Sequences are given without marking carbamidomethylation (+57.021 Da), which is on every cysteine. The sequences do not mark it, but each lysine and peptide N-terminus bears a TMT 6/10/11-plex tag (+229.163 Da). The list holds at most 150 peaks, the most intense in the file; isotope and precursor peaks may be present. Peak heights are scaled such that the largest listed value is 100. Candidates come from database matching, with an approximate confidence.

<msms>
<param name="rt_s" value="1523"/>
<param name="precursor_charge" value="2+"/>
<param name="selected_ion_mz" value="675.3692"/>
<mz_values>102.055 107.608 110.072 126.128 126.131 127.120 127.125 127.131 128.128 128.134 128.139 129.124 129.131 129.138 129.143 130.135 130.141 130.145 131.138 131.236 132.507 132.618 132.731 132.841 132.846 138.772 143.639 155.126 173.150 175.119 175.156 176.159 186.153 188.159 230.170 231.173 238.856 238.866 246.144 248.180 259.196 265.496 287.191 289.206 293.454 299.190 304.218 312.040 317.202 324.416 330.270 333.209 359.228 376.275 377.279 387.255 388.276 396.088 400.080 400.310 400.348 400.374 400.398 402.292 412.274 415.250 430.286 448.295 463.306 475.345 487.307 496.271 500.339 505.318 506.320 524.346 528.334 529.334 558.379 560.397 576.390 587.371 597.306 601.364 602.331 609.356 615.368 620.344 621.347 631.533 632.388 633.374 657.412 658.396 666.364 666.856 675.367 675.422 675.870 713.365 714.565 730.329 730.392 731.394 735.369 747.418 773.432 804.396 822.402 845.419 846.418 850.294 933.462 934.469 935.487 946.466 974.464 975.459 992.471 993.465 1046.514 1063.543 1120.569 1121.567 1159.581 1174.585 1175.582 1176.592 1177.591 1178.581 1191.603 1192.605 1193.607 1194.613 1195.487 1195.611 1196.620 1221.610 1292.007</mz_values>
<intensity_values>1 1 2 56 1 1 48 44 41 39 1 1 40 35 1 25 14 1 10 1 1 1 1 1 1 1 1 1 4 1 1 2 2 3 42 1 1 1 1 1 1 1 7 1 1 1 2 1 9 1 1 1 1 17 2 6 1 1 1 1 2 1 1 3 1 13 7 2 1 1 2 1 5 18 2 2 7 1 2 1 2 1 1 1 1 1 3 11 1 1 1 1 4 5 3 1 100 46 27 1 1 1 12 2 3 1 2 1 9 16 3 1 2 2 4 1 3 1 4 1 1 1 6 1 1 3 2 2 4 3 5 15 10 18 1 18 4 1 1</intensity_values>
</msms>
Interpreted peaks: 102.06 immonium E; 126.13 tag reporter; 126.13 tag reporter; 127.12 tag reporter; 127.13 tag reporter; 127.13 tag reporter; 128.13 tag reporter; 128.13 tag reporter; 128.14 tag reporter; 129.12 tag reporter; 129.13 tag reporter; 129.14 tag reporter; 129.14 tag reporter; 130.14 tag reporter; 130.14 tag reporter; 130.15 tag reporter; 131.14 tag reporter; 230.17 cleaved tag; 231.17 cleaved tag M+1; 259.20 a1; 287.19 b1; 376.28 y1; 377.28 y1 M+1; 387.26 a2; 415.25 b2; 487.31 y2-H2O; 500.34 a3; 505.32 y2; 506.32 y2 M+1; 528.33 b3; 529.33 b3 M+1; 587.37 a4; 602.33 y3-H2O; 615.37 b4; 620.34 y3; 621.35 y3 M+1; 666.36 parent-H2O++; 666.86 parent-NH3++; 675.37 parent++; 675.87 parent++ M+1; 713.37 b5-NH3; 730.39 b5; 731.39 b5 M+1; 735.37 y4; 804.40 y5-H2O; 822.40 y5; 845.42 b6; 846.42 b6 M+1; 935.49 y6; 946.47 a7; 974.46 b7; 975.46 b7 M+1; 1046.51 y7-NH3; 1063.54 y7
Peptide call: GQLSDDEK
Match probability: 0.99
Backbone bonds with an ion: 7 of 7 | Order taken from the database: none

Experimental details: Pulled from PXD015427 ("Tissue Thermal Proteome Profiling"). Species of origin: Rattus norvegicus. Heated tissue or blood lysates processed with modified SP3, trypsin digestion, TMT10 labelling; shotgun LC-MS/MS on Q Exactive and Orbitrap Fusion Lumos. The protease here was trypsin. Frag. method: HCD.